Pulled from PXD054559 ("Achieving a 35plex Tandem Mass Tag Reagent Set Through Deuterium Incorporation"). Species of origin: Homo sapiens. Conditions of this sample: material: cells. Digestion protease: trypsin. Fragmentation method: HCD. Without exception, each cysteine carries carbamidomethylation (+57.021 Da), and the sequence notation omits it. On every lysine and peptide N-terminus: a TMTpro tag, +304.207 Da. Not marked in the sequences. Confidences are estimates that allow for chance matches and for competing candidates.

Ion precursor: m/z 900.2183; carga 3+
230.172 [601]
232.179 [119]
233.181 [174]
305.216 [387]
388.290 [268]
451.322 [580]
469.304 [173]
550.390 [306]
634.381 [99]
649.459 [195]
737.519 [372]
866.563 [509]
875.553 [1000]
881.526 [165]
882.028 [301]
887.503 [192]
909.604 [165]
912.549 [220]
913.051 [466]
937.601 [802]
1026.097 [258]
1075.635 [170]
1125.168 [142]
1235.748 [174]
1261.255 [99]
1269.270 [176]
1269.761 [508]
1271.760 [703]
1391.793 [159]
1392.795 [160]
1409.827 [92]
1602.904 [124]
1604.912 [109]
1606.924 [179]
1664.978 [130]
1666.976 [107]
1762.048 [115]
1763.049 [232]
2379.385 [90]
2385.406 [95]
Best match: KEAPPMEKPEVVK (confident)
Mods: only the fixed ones | Molecular formula: C98[13C]28H212N20[15N]8O32S | Calculated monoisotopic mass: 2697.6245 Da | Mass error: +3.2 ppm | Intensity explained: 60% | Bonds covered: 8 of 12 | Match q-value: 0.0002 | Protein: Small ribosomal subunit protein uS19 (RPS15, P62841) | Position in protein: 65-77 | Measured neutral mass: 2697.633 Da
Interpreted peaks:
ion	m/z
y1+ +K	451.322
y2+ +V	550.390
y3+ +V	649.459
y5+ +PE	875.553
y10+	1762.048
y10++	881.526
b1+ +K	737.519
b2+ +E	866.563
b3+ +A	937.601
b3++	469.304
b7+	1391.793
b8++ +K	912.549
a3+	909.604
int PPMEK	887.503
cleaved tag	305.216
y10++ iso1	882.028
b8++ iso1	913.051
b7+ iso1	1392.795
y10+ iso1	1763.049